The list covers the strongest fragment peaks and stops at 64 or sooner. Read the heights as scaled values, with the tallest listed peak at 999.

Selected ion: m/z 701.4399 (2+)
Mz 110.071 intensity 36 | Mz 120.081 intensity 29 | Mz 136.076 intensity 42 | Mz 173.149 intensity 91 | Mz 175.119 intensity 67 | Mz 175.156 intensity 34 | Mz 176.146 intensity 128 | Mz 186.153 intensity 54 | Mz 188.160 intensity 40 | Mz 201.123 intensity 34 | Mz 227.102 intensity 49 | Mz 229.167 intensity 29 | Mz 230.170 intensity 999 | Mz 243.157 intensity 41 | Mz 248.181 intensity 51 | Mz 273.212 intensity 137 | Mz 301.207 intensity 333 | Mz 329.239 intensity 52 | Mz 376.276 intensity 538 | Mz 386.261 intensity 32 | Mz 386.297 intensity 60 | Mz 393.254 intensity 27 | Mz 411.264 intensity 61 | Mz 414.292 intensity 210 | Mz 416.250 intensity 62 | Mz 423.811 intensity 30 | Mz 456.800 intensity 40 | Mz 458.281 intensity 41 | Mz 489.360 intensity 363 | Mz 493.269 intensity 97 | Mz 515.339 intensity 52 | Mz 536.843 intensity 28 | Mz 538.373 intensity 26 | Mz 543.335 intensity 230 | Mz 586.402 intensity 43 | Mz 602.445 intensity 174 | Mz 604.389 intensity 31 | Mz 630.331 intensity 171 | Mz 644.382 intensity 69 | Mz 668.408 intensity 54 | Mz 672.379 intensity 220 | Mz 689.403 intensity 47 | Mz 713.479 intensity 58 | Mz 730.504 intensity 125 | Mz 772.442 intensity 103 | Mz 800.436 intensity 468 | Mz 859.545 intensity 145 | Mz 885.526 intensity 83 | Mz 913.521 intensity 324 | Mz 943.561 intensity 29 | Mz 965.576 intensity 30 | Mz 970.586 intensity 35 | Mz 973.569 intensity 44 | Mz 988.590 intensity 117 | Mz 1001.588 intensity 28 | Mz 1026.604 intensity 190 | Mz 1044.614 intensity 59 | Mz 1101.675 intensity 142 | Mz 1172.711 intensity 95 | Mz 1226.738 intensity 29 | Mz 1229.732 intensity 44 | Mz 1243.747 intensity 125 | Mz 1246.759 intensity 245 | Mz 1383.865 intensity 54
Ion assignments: y1 +K(+229.16) (376.276), y2 +L (489.360), y3 +L (602.445), y4 +Q (730.504), y5 +E (859.545), y6 +E (988.590), y7 +L (1101.675), b1 +(+229.16)-A (301.207), b2 +L (414.292), b3 +E (543.335), b4 +E (672.379), b5 +Q (800.436), b6 +L (913.521), b7 +L (1026.604), y4-NH3 (713.479), y6-H2O (970.586), a1 (273.212), a2 (386.297), a3 (515.339), a4 (644.382), a5 (772.442), a6 (885.526), whole tag (230.170)
Leading candidate: (+229.16)-ALEEQLLK(+229.16) - 99%
Calculated monoisotopic mass: 1400.8645 Da
Precursor neutral mass: 1400.865 Da

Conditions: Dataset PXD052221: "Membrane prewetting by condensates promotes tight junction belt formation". Species sampled: Canis lupus familiaris. Recorded for this sample: strain: MDCK-II. Digestion: trypsin. The mass spectrometer used for acquisition was Orbitrap Fusion Lumos.